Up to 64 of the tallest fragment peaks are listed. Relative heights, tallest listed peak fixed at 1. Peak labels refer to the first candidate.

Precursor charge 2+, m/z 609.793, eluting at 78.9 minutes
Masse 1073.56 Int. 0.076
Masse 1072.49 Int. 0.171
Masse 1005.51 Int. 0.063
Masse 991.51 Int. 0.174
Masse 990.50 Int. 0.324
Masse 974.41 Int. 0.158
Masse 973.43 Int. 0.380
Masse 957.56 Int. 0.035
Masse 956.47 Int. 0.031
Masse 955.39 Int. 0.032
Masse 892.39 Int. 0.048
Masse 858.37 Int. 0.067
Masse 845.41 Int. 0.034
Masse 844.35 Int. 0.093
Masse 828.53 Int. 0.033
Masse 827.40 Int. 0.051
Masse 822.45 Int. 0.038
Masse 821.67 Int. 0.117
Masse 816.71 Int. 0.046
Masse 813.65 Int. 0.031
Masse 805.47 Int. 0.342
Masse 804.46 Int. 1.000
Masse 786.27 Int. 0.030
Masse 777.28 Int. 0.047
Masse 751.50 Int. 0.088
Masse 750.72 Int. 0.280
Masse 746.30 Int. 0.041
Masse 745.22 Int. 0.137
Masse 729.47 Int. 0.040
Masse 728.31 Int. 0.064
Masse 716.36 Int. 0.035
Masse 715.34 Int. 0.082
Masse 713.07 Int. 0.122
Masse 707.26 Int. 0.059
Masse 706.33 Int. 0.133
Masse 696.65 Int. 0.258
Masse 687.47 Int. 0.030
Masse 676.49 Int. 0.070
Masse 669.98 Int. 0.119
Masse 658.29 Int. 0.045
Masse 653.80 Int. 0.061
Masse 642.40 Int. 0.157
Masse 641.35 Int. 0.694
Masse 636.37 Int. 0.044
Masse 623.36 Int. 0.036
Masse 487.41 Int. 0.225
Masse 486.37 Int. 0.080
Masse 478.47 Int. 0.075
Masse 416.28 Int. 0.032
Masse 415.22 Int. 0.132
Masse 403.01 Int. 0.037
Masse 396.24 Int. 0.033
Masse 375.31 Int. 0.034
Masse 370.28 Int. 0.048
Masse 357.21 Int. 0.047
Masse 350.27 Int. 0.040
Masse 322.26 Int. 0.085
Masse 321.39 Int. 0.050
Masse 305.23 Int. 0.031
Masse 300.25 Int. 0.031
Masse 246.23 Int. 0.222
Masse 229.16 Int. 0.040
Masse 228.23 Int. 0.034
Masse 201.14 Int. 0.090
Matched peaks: 246.23 is y2 | 375.31 is y3 | 641.35 is y5 | 321.39 is y5 2+ | 804.46 is y6 | 990.50 is y7 | 415.22 is b3 | 715.34 is b5 | 844.35 is b6 | 973.43 is b7 | 1072.49 is b8 | 228.23 is y2-H2O | 357.21 is y3-H2O | 486.37 is y4-H2O | 623.36 is y5-H2O | 955.39 is b7-H2O | 201.14 is a2 | 416.28 is b3 M+1 | 642.40 is y5 M+1 | 716.36 is b5 M+1 | 805.47 is y6 M+1 | 845.41 is b6 M+1 | 974.41 is b7 M+1 | 991.51 is y7 M+1 | 1073.56 is b8 M+1
Proposed sequence: DLWYHEEVK, 0.99
Modifications: none
Molecular formula: C57H79N13O17
Intensity explained: 61%
Cleavages seen: 7 of 8
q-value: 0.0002
Organism: Bdellovibrio bacteriovorus
Order not fixed by the main ion series: D1-L2

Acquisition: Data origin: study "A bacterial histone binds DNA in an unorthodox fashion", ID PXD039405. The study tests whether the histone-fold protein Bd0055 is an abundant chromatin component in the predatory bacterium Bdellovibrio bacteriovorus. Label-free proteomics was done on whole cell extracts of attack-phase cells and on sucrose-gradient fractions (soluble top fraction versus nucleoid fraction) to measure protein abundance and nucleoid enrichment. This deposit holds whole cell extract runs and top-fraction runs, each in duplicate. Sample details: organism: Bdellovibrio bacteriovorus; material: cells; extract: sucrose gradient top fraction (soluble cytosolic proteins); method: LTQ Orbitrap Velos, CID, 120 min stepped gradient. The proteins underwent trypsin digestion. Fragmentation type: CID. The fragment scans are low resolution (about ±0.5 m/z).